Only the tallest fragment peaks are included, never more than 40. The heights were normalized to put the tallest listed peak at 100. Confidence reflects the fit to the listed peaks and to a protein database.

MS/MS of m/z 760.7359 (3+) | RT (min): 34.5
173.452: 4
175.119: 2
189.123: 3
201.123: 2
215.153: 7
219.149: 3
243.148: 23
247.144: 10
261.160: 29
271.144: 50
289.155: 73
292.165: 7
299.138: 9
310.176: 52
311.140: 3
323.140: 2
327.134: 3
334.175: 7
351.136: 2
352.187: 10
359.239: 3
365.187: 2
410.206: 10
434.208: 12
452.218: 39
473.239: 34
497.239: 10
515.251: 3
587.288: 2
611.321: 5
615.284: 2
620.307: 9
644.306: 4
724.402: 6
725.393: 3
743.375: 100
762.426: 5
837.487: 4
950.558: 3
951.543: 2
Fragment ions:
175.12 y1 +R
359.24 y3 +AL
611.32 y5 +HD
724.40 y6 +L
837.49 y7 +I
950.56 y8 +L
201.12 b2 +LS
Best candidate: LSIM(+15.99)KDEPEAAELILHDALR
Confidence: 0.90
Other candidates: -
PTMs: oxidation on M4; Calculated mass: 2279.1831 Da; Precursor mass error: +1.2 ppm; Intensity explained: 4%; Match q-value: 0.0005; Protein: Tetratricopeptide repeat protein 19, mitochondrial (Ttc19, Q8CC21); Location: 96-115; Organism: Mus musculus; Precursor neutral mass: 2279.186 Da

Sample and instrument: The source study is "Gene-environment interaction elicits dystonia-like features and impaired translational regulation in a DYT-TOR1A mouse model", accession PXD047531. Source species: Mus musculus. Tissue lysed in RIPA buffer, acetone precipitated, reduced and alkylated, separated by SDS-PAGE, each lane cut into 15 slices and digested in-gel with trypsin; nanoLC-MS/MS on Orbitrap Fusion, 30 min C18 gradient, HCD, data-dependent label-free acquisition. Recorded for this sample: material: cerebral cortex; treatment: naive (no nerve injury); fraction: 5. Proteolytic enzyme: trypsin. The peptide ions were fragmented by HCD; the mass spectrometer was Orbitrap Fusion.